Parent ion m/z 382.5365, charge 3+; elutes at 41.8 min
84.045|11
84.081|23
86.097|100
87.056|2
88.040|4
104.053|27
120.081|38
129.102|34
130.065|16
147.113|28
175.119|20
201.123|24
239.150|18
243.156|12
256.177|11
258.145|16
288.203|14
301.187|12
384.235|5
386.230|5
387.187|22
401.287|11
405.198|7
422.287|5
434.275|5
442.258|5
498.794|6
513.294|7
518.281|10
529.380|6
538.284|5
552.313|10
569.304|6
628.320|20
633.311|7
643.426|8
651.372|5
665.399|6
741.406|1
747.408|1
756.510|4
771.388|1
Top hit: VRWADLEEK
Assignment confidence: 99%
PTMs: none
Calculated mass: 1144.5877 Da
Mass error: -0.0 ppm
Intensity explained: 63%
Backbone bonds with an ion: 6 of 8
Taxon: Mus musculus
Neutral mass: 1144.588 Da
Stretches of unproven order: V1-R2
Matched peaks:
84.045|11 imm. E-H2O
84.081|23 imm. K-NH3
86.097|100 imm. L/I
87.056|2 ?
88.040|4 imm. D
104.053|27 ?
120.081|38 b2-NH3²⁺
129.102|34 y1-H2O
130.065|16 ?
147.113|28 y1
175.119|20 ?
201.123|24 ?
239.150|18 b2-NH3
243.156|12 ?
256.177|11 b2
258.145|16 y2-H2O
288.203|14 ?
301.187|12 ?
384.235|5 ?
386.230|5 ?
387.187|22 y3-H2O
401.287|11 ?
405.198|7 y3
422.287|5 ?
434.275|5 ?
442.258|5 b3
498.794|6 ?
513.294|7 b4
518.281|10 y4
529.380|6 ?
538.284|5 ?
552.313|10 ?
569.304|6 ?
628.320|20 b5
633.311|7 y5
643.426|8 ?
651.372|5 ?
665.399|6 ?
741.406|1 b6
747.408|1 ?
756.510|4 ?
771.388|1 ?

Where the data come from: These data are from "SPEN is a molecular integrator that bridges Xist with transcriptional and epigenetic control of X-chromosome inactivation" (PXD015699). The sample originates from Mus musculus. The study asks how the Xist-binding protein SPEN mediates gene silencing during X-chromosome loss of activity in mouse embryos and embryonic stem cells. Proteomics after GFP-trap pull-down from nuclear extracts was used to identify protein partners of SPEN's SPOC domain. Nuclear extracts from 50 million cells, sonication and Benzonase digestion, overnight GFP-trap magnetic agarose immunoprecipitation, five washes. Recorded for this sample: material: nuclear extract; extract: GFP-trap immunoprecipitate. Protease: trypsin. How were the spectra acquired? On Q Exactive HF-X, using HCD.